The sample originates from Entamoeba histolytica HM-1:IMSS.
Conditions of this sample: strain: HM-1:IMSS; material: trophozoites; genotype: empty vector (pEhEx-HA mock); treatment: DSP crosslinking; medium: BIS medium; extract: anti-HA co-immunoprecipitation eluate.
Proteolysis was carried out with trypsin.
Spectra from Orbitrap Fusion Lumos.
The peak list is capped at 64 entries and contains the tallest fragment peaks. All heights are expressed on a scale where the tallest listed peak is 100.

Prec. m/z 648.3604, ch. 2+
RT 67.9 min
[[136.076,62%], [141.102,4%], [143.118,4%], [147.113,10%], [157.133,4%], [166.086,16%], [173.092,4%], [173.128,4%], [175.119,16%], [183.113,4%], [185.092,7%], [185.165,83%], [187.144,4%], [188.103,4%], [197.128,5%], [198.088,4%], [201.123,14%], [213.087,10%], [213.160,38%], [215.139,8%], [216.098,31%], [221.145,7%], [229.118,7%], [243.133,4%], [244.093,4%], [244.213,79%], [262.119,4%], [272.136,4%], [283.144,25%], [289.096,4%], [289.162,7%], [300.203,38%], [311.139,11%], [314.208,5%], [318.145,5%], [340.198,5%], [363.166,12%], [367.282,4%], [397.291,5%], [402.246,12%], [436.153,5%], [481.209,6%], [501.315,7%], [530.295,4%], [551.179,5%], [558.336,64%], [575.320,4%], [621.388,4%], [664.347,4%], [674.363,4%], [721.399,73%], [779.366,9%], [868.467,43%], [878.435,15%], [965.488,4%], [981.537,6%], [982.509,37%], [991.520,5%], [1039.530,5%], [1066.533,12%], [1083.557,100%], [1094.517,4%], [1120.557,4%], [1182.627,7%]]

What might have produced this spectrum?
LVTNFYGVLNR
Confidence in the match: 0.99

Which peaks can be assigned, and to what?
* 136.08 = immonium Y
* 173.13 = internal VT-CO
* 175.12 = y1
* 183.11 = internal VT-H2O
* 185.17 = a2
* 188.10 = internal TN-CO
* 198.09 = internal TN-H2O
* 201.12 = internal VT
* 213.16 = b2
* 216.10 = internal TN
* 262.12 = internal NF
* 272.14 = y2-NH3
* 283.14 = internal FY-CO
* 289.16 = y2
* 311.14 = internal FY
* 314.21 = b3
* 363.17 = internal TNF
* 402.25 = y3
* 501.32 = y4
* 558.34 = y5
* 575.32 = b5
* 721.40 = y6
* 868.47 = y7
* 965.49 = y8-NH3
* 982.51 = y8
* 1066.53 = y9-NH3
* 1083.56 = y9
* 1182.63 = y10